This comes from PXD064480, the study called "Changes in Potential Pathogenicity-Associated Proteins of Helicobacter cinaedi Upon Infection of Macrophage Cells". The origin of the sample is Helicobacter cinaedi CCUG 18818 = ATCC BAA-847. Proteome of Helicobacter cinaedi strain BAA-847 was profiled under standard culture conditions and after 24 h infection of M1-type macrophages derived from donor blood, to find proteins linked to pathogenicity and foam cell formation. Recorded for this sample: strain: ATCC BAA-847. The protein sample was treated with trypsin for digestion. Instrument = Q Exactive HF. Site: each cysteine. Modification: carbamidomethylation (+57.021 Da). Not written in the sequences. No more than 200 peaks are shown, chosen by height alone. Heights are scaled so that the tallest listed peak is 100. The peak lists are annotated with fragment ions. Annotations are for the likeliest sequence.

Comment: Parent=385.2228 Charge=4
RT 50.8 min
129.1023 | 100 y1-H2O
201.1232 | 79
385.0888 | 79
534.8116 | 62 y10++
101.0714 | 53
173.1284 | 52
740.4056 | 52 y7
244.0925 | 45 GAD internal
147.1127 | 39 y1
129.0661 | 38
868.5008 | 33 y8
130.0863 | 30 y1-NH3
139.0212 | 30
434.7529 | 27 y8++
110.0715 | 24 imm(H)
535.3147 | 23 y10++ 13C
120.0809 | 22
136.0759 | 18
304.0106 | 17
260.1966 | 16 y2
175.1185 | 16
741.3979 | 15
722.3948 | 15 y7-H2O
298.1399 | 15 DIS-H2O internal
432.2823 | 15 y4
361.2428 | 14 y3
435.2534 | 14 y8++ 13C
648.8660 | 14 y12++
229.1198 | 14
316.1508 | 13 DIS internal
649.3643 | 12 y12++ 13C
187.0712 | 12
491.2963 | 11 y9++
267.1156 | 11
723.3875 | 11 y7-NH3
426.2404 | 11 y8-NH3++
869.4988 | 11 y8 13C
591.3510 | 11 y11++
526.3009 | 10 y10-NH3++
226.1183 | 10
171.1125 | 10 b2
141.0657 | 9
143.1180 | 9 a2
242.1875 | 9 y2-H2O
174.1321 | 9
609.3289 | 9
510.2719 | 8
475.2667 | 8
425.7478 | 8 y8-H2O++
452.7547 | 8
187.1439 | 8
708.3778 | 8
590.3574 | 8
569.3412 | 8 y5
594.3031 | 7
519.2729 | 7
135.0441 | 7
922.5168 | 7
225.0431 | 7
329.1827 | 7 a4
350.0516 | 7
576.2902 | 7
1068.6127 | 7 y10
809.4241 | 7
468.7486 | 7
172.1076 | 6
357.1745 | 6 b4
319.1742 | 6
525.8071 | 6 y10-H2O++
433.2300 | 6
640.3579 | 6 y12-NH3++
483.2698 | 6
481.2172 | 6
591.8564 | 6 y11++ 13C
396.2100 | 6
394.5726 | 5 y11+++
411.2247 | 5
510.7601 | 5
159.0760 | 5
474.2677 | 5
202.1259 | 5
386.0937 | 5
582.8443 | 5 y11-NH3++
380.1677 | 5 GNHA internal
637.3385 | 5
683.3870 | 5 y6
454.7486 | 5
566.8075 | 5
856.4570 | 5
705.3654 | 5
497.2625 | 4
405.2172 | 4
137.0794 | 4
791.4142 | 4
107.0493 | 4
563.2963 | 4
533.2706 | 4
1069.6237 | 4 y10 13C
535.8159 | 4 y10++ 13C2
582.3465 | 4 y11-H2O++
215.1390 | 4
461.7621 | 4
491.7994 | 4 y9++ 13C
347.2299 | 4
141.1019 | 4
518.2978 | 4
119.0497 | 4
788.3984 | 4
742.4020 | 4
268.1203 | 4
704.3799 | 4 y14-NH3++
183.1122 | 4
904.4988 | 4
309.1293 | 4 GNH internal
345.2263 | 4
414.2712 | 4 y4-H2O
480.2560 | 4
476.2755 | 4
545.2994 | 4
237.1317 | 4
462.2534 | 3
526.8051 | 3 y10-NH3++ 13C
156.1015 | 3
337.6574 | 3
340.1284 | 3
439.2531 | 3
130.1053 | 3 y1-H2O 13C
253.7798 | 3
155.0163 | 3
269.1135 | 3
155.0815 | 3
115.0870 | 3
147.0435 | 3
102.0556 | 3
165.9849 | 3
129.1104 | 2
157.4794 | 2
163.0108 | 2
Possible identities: {"LGADISLKGNHATIK": 0.99}
Modifications: none
Molecular formula: C67H116N20O21
Mass error: -0.2 ppm
Explained intensity: 48%
Source protein: UDP-N-acetylglucosamine 1-carboxyvinyltransferase (murA, A0AAI8MMJ4)
Residues: 344-358
Stretches of unproven order: L1-G2